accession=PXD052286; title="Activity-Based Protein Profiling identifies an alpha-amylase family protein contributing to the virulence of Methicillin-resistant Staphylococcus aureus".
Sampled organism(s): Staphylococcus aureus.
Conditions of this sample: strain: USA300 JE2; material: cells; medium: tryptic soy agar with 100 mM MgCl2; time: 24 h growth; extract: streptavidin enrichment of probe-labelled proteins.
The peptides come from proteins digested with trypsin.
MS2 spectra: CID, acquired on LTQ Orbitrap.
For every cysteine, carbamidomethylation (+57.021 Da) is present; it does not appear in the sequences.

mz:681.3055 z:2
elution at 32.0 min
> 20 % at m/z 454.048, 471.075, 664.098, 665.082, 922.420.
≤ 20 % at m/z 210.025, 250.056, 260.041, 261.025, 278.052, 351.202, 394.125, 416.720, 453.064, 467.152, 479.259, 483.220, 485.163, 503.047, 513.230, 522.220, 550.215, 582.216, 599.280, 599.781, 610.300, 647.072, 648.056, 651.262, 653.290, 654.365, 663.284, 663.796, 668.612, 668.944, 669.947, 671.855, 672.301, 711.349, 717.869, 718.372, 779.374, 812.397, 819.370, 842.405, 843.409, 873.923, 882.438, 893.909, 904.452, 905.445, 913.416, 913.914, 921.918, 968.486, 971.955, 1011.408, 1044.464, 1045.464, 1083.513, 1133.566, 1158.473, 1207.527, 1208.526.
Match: DYDGVTTMQFGK (good)
Elemental formula: C59H88N14O21S; Calculated monoisotopic mass: 1360.5969 Da; Mass error: -0.3 ppm; Matched intensity: 14%; Bonds covered: 8 of 11; Neutral mass: 1360.596 Da; Order not shown by the fragments: D1-Y2, G4-V5, G11-K12
Assignments: 351.202 (y3), 394.125 (b3), 479.259 (y4), 522.220 (a5), 550.215 (b5), 610.300 (y5), 651.262 (b6), 672.301 (p-H2O++), 711.349 (y6), 812.397 (y7), 968.486 (y9), 1011.408 (b9), 1083.513 (y10), 1158.473 (b10)